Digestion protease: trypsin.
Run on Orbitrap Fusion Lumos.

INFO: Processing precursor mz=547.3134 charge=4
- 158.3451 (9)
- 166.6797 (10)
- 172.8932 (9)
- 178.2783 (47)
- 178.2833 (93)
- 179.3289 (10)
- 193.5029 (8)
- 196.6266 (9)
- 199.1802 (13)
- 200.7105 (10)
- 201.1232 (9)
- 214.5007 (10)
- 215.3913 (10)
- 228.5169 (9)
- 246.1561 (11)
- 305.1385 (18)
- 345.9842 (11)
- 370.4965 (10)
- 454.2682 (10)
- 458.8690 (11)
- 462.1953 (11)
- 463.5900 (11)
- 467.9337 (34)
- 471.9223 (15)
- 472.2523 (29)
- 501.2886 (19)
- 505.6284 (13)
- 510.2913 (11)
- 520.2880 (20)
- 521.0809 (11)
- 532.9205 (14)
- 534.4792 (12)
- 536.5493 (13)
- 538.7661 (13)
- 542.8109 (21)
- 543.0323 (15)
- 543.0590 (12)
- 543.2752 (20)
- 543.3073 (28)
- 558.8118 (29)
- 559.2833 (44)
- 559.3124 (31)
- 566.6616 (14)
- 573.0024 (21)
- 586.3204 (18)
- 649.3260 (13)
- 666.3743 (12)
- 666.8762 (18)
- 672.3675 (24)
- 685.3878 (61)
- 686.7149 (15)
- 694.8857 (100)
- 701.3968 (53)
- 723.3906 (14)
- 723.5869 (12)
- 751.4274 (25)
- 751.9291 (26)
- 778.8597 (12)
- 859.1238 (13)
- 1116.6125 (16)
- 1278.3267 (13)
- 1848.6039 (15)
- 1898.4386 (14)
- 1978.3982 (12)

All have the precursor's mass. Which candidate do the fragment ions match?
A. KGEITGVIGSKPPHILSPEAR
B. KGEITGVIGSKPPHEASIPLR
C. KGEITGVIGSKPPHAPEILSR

Answer: A
Compare the matched b and y ions: 17 for A, 13 for B and 13 for C.

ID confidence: very strong, 99%
Annotated peaks: 694.89 -> y13^2+, 685.39 -> b7, 701.40 -> b14^2+, 559.28 -> y5, 467.93 -> b14^3+, 559.31 -> y10^2+ isotope, 472.25 -> y4, 558.81 -> y10^2+, 543.31 -> parent-NH3^4+ isotope, 751.93 -> y14^2+ isotope, 751.43 -> y14^2+, 672.37 -> y6, 542.81 -> parent-H2O^4+, 501.29 -> y14^3+, 586.32 -> b6, 666.88 -> y12^2+ isotope, 1116.61 -> y10, 686.71 -> y20^3+, 505.63 -> b15^3+, 666.37 -> y12^2+, 543.06 -> parent-NH3^4+, 246.16 -> y2, 463.59 -> y13^3+, 201.12 -> internal-LS